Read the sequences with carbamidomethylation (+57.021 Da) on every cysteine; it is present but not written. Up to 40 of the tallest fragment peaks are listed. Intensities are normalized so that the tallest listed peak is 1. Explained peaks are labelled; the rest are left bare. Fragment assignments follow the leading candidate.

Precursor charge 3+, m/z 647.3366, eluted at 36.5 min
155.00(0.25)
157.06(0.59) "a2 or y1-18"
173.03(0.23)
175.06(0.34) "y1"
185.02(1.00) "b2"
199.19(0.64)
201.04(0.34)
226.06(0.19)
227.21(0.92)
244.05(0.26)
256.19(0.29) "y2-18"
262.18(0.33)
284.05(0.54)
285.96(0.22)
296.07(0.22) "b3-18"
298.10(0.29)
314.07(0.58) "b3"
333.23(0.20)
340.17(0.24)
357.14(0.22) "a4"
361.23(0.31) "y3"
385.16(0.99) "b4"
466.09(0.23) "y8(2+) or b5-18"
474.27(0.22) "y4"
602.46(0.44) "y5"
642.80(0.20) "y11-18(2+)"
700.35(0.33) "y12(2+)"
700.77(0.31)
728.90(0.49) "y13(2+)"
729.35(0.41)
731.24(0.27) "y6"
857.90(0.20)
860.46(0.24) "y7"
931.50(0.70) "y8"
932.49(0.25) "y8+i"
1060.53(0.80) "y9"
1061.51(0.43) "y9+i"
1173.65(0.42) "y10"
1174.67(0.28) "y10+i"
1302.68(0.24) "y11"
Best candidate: SPEAVGPELEAEEKLSVR (99%)
PTMs: none | Formula: C83H138N22O31 | Calculated mass: 1938.9898 Da | Mass error: -1.0 ppm | Matched intensity: 65% | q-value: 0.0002 | Source protein: PWWP domain-containing protein 2A (PWWP2A, Q96N64) | Taxon: Homo sapiens | Observed mass: 1938.988 Da

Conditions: The sample comes from Homo sapiens. Conditions of this sample: strain: U2OS; material: cell lysate immunoprecipitate; treatment: neocarzinostatin; time: 2 h; antibody: S2P-RNAPII; extract: immunoprecipitation, on-bead digestion. For digestion, trypsin was used. Recorded with HCD fragmentation (instrument: Orbitrap Fusion Lumos). Fragment tolerance: 0.5 m/z.